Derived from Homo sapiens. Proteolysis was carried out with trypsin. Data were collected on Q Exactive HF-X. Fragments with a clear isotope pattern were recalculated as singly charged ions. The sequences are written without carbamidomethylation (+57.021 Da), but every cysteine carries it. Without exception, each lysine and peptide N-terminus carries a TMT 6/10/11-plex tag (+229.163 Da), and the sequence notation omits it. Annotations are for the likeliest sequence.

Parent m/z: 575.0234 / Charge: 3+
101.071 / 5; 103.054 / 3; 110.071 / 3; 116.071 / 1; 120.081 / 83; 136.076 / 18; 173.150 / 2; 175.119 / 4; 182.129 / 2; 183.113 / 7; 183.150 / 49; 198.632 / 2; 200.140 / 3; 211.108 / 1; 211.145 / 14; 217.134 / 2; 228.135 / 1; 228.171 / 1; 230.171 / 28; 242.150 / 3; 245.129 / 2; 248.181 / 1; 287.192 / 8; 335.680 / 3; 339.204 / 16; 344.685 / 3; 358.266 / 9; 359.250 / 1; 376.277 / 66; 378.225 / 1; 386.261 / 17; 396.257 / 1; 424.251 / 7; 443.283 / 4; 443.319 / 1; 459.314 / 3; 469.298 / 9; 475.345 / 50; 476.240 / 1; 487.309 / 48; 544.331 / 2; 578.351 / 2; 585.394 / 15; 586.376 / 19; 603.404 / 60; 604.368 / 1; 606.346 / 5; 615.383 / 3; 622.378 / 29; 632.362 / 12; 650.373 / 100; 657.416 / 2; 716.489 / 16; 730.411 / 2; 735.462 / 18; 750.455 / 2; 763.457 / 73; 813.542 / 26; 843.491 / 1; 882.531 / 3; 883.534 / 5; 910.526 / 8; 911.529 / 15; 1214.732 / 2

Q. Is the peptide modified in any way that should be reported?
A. None to report.

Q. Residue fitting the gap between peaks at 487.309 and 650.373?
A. Between the peaks lies a gap of 163.064, matching tyrosine (Y), for which the residue mass is 163.063.

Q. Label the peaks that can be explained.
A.
376.277 → y1+ +K
475.345 → y2+ +V
603.404 → y3+ +Q
716.489 → y4+ +I
813.542 → y5+ +P
287.192 → b1+ +G
386.261 → b2+ +V
487.309 → b3+ +T
650.373 → b4+ +Y
763.457 → b5+ +L
910.526 → b6+ +F
359.250 → y1-NH3+
585.394 → y3-H2O+
586.376 → y3-NH3+
469.298 → b3-H2O+
632.362 → b4-H2O+
358.266 → a2+
459.314 → a3+
622.378 → a4+
735.462 → a5+
882.531 → a6+
183.150 → internal PI-CO
200.140 → internal QV-CO
211.145 → internal PI
217.134 → internal FP-CO
228.135 → internal QV
242.150 → internal IQ
245.129 → internal FP
339.204 → internal PIQ
101.071 → Q immonium
120.081 → F immonium
136.076 → Y immonium
230.171 → whole tag

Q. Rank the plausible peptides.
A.
  GVTYLFPIQVK, probability 99%

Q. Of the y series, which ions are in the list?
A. y1, y2, y3, y4 and y5.

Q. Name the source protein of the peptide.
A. ATP-dependent RNA helicase DDX50 (DDX50, Q9BQ39), residues 156 to 166.